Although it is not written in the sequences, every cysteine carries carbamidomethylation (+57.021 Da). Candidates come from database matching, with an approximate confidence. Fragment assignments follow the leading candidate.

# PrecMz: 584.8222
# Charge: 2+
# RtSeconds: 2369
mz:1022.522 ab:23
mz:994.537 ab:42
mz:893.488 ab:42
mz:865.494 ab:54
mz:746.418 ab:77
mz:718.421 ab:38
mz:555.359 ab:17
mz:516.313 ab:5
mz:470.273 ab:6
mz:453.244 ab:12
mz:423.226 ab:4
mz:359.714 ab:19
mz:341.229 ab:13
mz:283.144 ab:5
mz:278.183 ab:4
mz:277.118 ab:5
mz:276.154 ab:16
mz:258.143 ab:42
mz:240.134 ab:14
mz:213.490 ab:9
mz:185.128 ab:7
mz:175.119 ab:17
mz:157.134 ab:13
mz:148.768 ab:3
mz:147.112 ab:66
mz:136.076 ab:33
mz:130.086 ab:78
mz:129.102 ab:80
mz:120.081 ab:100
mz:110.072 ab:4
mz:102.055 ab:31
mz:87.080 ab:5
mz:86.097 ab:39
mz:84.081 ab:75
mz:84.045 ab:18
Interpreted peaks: 147.112: y1, 276.154: y2, 423.226: y3, 185.128: b2, 341.229: b3, 470.273: b4, 746.418: b6, 893.488: b7, 1022.522: b8, 129.102: y1-H2O, 130.086: y1-NH3, 258.143: y2-H2O, 453.244: b4-NH3, 157.134: a2, 718.421: a6, 865.494: a7, 994.537: a8, 277.118: int(FE), 84.045: Imm-E-H2O, 84.081: Imm-K-NH3, 86.097: Imm-L/I, 102.055: Imm-E, 120.081: Imm-F, 136.076: Imm-Y
Candidates, best first:
1. ALRELYFEK	99%
Modified residues: none | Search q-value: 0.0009 | Order taken from the database: A1-L2, L5-Y6

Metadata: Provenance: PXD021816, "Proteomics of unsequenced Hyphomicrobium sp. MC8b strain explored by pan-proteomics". Organism of origin: Hyphomicrobium sp. MC8b. Sample conditions: strain: MC8b; material: cells; medium: mineral minimal medium; time: exponential phase; genome: PRJEB40967. enzyme=trypsin. Spectrometer: Q Exactive HF.